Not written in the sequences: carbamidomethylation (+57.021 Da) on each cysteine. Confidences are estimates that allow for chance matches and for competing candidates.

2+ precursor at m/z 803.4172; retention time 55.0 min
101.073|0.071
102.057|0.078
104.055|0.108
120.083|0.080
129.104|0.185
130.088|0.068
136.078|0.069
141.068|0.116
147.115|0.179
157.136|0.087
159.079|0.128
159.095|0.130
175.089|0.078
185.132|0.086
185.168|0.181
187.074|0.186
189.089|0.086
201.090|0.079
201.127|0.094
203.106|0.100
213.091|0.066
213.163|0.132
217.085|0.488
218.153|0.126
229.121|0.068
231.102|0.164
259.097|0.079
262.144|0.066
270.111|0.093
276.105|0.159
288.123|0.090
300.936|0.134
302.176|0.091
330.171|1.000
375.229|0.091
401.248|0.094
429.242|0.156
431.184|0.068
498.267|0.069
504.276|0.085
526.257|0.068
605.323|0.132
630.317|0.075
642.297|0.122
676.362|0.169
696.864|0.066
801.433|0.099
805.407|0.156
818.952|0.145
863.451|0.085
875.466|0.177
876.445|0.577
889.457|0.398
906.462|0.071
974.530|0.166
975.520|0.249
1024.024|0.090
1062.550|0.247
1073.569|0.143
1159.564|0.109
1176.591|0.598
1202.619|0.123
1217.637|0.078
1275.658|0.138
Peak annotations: no assignments
Suggested sequence: no peptide assigned
Precursor neutral mass: 1604.820 Da

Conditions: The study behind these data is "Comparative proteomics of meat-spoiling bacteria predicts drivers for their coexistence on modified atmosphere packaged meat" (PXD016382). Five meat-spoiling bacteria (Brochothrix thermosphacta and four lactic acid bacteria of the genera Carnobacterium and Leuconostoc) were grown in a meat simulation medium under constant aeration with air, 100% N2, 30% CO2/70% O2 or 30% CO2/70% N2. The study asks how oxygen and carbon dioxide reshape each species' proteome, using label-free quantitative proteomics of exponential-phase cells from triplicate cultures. Conditions of this sample: material: bacterial cells; medium: meat simulation medium; time: exponential growth phase. Cleaved with trypsin. The instrument was Q Exactive HF-X, and the fragmentation method was HCD.